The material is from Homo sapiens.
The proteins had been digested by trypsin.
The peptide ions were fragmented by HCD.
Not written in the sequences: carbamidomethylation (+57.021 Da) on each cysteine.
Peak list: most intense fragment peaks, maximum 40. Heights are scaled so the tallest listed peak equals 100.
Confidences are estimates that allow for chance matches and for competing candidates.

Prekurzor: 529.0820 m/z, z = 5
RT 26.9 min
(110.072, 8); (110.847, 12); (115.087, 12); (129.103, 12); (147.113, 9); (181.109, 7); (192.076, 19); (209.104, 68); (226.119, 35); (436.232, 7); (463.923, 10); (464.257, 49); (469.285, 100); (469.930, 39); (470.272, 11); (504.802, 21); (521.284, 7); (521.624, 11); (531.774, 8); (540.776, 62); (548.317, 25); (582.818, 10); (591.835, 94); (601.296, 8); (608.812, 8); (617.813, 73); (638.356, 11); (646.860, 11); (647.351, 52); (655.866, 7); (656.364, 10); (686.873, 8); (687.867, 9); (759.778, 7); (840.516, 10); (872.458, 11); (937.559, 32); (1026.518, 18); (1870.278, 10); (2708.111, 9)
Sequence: AHKETGKGEAAPGPQSSAPAQRPQLK
ID confidence: 0.90
Mods: none; Calculated mass: 2640.3732 Da; Precursor mass error: +0.2 ppm; Backbone bonds with an ion: 10 of 25; From protein: Protein phosphatase 1 regulatory subunit 15A (PPP1R15A, O75807); Protein positions: 275-300; Observed mass: 2640.374 Da
Assignments:
(110.072, 8) = Imm-H; (110.847, 12) = n/a; (115.087, 12) = n/a; (129.103, 12) = y1-H2O; (147.113, 9) = y1; (181.109, 7) = a2; (192.076, 19) = n/a; (209.104, 68) = b2; (226.119, 35) = int. PQ; (436.232, 7) = n/a; (463.923, 10) = n/a; (464.257, 49) = n/a; (469.285, 100) = y8++; (469.930, 39) = y13+++; (470.272, 11) = n/a; (504.802, 21) = y9++; (521.284, 7) = y15+++; (521.624, 11) = n/a; (531.774, 8) = b11-H2O++; (540.776, 62) = b11++; (548.317, 25) = y10++; (582.818, 10) = n/a; (591.835, 94) = y11++; (601.296, 8) = b19+++; (608.812, 8) = b13-H2O++; (617.813, 73) = b13++; (638.356, 11) = n/a; (646.860, 11) = y12-H2O++; (647.351, 52) = y12-NH3++; (655.866, 7) = y12++; (656.364, 10) = y12++ 13C; (686.873, 8) = n/a; (687.867, 9) = n/a; (759.778, 7) = n/a; (840.516, 10) = y7; (872.458, 11) = n/a; (937.559, 32) = y8; (1026.518, 18) = n/a; (1870.278, 10) = n/a; (2708.111, 9) = n/a